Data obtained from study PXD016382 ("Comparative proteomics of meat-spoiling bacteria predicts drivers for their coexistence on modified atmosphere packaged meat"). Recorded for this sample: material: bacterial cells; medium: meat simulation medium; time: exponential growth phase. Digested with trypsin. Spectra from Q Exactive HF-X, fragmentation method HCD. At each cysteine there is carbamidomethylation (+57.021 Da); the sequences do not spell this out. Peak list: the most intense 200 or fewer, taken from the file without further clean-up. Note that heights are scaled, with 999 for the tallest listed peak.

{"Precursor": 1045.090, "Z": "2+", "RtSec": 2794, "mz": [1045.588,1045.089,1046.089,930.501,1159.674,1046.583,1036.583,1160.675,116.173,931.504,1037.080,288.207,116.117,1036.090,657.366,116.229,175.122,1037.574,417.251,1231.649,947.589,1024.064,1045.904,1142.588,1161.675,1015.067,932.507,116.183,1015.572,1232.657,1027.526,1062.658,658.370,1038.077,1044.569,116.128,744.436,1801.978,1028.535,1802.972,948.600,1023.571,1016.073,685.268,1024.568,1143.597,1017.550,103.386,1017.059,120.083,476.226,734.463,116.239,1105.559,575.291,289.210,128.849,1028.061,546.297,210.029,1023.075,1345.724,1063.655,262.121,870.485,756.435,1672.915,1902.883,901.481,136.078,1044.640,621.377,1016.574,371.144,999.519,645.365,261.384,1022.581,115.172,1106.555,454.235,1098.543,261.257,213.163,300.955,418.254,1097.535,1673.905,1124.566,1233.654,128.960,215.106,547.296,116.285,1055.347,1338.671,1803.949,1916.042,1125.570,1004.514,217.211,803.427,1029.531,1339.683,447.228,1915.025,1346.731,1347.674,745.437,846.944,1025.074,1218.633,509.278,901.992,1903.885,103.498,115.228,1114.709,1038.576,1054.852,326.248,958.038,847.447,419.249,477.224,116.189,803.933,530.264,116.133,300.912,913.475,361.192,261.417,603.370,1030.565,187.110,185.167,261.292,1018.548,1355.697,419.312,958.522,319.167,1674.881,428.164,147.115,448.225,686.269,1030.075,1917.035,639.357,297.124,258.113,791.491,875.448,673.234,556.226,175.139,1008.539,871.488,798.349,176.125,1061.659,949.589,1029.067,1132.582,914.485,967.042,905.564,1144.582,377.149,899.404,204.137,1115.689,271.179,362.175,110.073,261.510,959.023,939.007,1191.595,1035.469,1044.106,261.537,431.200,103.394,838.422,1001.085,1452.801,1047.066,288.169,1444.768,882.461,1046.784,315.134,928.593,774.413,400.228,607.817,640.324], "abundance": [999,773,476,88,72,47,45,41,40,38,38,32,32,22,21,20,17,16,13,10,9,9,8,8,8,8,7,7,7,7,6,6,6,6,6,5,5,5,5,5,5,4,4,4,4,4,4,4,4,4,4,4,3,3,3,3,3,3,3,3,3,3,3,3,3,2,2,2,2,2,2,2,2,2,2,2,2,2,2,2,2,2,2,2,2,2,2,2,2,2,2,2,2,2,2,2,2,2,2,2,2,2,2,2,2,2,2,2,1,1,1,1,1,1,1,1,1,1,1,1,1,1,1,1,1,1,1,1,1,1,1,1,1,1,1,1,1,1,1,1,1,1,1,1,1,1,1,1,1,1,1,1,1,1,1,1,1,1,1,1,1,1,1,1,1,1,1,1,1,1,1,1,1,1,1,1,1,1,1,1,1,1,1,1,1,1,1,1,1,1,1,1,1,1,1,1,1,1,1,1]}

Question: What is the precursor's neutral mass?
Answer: The m/z less the proton mass (1.00728), all multiplied by 2, is 2088.165 Da.

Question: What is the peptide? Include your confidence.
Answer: VLLASHLGRPN(deam)GEVVEELR, high

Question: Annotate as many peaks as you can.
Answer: 110.073 is imm(H), 175.122 is y1, 176.125 is y1 isotope, 185.167 is a2, 213.163 is b2, 271.179 is y2-NH3, 288.207 is y2, 289.210 is y2 isotope, 326.248 is b3, 400.228 is y3-NH3, 417.251 is y3, 418.254 is y3 isotope, 546.297 is y4, 547.296 is y4 isotope, 603.370 is b6-H2O, 621.377 is b6, 645.365 is y5, 734.463 is b7, 744.436 is y6, 745.437 is y6 isotope, 791.491 is b8, 803.427 is y14++, 803.933 is y14++ isotope, 838.422 is y15-NH3++, 846.944 is y15++, 847.447 is y15++ isotope, 882.461 is y16++, 901.481 is b17++, 913.475 is y8-NH3, 914.485 is y8-NH3 isotope, 930.501 is y8, 931.504 is y8 isotope, 932.507 is y8 2nd isotope, 939.007 is y17++, 947.589 is b9, 948.600 is b9 isotope, 958.038 is b18++, 1027.526 is y9-H2O, 1028.535 is y9-H2O isotope, 1029.531 is y9-H2O 2nd isotope, 1036.090 is parent-H2O++, 1036.583 is parent-NH3++, 1037.080 is parent-NH3++ isotope, 1037.574 is parent-NH3++ 2nd isotope, 1038.077 is parent-NH3++ 3rd isotope, 1045.089 is parent++, 1045.588 is parent++ isotope, 1046.089 is parent++ 2nd isotope, 1046.583 is parent++ 3rd isotope, 1124.566 is y10-H2O, 1125.570 is y10-H2O isotope, 1142.588 is y10, 1143.597 is y10 isotope, 1159.674 is b11, 1160.675 is b11 isotope, 1161.675 is b11 2nd isotope, 1338.671 is y12-NH3, 1339.683 is y12-NH3 isotope, 1345.724 is b13, 1346.731 is b13 isotope, 1355.697 is y12, 1672.915 is b16, 1673.905 is b16 isotope, 1674.881 is y15-H2O, 1801.978 is b17, 1802.972 is b17 isotope, 1915.025 is b18, 1916.042 is b18 isotope, 1917.035 is b18 2nd isotope

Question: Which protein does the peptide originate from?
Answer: Phosphoglycerate kinase (pgk, A0A1D2KJJ8, Brochothrix thermosphacta), residues 54 to 72.

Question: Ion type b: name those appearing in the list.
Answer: b2, b3, b6, b7, b8, b9, b11, b13, b16, b17 and b18.

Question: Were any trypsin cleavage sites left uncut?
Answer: Zero missed sites.

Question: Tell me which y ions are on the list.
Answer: y1, y2, y3, y4, y5, y6, y8, y10, y12, y14, y15, y16 and y17.